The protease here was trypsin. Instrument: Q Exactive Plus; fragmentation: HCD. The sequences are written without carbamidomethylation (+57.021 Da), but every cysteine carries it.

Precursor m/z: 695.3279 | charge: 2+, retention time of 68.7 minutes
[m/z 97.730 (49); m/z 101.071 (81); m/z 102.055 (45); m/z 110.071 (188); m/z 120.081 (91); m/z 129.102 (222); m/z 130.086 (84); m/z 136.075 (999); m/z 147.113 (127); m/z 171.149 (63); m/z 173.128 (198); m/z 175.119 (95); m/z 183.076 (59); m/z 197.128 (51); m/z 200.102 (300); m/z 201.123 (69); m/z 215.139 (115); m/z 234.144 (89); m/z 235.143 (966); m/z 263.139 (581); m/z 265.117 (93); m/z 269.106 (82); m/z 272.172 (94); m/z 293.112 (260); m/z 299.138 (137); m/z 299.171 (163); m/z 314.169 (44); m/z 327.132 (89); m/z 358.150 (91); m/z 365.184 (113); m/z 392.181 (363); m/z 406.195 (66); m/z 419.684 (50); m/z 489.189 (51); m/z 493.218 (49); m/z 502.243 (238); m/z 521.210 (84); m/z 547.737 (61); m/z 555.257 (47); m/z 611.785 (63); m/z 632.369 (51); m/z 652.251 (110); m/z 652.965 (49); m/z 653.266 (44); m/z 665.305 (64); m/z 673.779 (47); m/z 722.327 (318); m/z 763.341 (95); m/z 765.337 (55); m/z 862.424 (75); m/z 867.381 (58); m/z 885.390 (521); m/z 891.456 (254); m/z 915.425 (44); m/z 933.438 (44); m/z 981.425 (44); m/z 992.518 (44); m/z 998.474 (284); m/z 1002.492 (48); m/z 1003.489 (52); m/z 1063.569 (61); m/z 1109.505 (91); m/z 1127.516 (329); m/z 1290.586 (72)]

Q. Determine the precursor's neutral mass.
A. 1388.641 Da, from (m/z − 1.00728) × 2.

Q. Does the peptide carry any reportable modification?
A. Negative.

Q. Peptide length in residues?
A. The peptide is 11 residues long.

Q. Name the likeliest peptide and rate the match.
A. VYEIYGYHMSK, 0.99

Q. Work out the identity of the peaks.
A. 147.113 -> y1; 234.144 -> y2; 365.184 -> y3; 502.243 -> y4; 665.305 -> y5; 722.327 -> y6; 885.390 -> y7; 998.474 -> y8; 1127.516 -> y9; 1290.586 -> y10; 263.139 -> b2; 392.181 -> b3; 129.102 -> y1-H2O; 130.086 -> y1-NH3; 867.381 -> y7-H2O; 1109.505 -> y9-H2O; 555.257 -> y9-H2O++; 235.143 -> a2; 265.117 -> internal YE-CO; 269.106 -> internal HM; 293.112 -> internal YE; 358.150 -> internal GYH; 406.195 -> internal YEI; 489.189 -> internal GYHM; 521.210 -> internal YGYH; 102.055 -> imm. E; 110.071 -> imm. H; 136.075 -> imm. Y

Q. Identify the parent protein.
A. Glucose 1,6-bisphosphate synthase (Pgm2l1, Q8CAA7), residues 477 to 487.

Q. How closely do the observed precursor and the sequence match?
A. The m/z calculates to 695.3290, so the error is -1.6 ppm.